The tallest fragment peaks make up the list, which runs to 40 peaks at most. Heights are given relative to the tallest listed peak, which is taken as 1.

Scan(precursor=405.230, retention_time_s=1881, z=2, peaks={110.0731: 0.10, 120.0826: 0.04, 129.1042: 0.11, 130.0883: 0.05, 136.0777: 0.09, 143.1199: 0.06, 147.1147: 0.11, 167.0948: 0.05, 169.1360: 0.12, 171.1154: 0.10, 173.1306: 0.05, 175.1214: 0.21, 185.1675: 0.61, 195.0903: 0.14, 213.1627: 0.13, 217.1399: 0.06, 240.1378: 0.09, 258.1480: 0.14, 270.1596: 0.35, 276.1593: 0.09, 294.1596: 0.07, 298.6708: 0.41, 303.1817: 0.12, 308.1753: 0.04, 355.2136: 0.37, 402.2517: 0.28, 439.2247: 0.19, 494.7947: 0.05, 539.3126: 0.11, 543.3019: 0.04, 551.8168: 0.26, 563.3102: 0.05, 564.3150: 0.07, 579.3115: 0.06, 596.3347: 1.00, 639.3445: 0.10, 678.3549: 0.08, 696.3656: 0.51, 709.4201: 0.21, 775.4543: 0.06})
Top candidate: IGSIYEK 99%
Modified residues: none | Intensity explained: 25% | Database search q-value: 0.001 | Protein: Glycine--tRNA ligase beta subunit (glyS, A0AAW9K0B3) | Protein positions: 354-360 | Precursor neutral mass: 808.445 Da
Peaks accounted for:
- 147.11: y1
- 276.16: y2
- 439.22: y3
- 639.34: y5
- 696.37: y6
- 171.12: b2
- 258.15: b3
- 129.10: y1-H2O
- 130.09: y1-NH3
- 678.35: y6-H2O
- 240.14: b3-H2O
- 143.12: a2
- 136.08: imm Y

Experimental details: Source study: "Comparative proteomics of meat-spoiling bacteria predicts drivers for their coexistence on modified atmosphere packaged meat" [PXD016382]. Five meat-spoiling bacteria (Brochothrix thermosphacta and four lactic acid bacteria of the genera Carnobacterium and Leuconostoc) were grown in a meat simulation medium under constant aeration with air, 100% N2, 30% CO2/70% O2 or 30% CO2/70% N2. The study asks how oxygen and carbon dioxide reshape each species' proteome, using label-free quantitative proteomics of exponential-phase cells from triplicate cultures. Conditions of this sample: material: bacterial cells; medium: meat simulation medium; time: exponential growth phase. Proteins were proteolysed with trypsin. Instrument: Q Exactive HF-X; fragmentation: HCD.